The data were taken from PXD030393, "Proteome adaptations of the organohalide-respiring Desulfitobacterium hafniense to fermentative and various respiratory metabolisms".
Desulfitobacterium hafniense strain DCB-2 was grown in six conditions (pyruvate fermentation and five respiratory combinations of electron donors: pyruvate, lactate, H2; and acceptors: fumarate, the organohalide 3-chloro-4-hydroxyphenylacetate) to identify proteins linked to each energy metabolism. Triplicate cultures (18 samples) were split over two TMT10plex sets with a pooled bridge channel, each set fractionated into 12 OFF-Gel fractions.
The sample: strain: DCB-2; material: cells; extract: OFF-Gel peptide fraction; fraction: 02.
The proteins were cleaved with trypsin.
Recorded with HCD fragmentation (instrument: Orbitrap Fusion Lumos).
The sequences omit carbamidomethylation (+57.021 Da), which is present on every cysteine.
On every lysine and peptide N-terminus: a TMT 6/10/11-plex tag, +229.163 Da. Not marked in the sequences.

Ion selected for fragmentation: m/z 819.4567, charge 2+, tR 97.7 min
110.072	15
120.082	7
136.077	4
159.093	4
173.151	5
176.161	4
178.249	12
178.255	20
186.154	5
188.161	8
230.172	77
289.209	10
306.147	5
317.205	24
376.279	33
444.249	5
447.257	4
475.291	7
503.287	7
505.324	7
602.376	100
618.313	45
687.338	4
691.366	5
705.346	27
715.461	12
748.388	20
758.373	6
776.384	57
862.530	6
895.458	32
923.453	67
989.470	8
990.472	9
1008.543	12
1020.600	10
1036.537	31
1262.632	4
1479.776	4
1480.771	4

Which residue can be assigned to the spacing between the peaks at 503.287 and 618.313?
Observed 115.026, residue mass 115.027, matched to aspartate (D).

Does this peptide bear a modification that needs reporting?
Modifications to report: none.

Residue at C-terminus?
K (lysine).

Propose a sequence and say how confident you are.
SWDSAFIPEK
Confidence in the match: 99%

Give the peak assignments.
120.08: immonium F
159.09: immonium W
230.17: cleaved tag
289.21: a(1)
306.15: internal SAF
317.21: b(1)
376.28: y(1)
475.29: a(2)
503.29: b(2)
505.32: y(2)
602.38: y(3)
618.31: b(3)
687.34: b(4)-H2O
705.35: b(4)
715.46: y(4)
748.39: a(5)
758.37: b(5)-H2O
776.38: b(5)
862.53: y(5)
895.46: a(6)
923.45: b(6)
1008.54: a(7)
1020.60: y(7)
1036.54: b(7)
1262.63: b(9)

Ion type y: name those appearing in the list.
y1, y2, y3, y4, y5 and y7.

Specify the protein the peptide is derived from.
L-aspartate oxidase (Dhaf_0157, B8FZE2), residues 467 to 476.

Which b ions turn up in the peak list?
b1, b2, b3, b4, b5, b6, b7 and b9.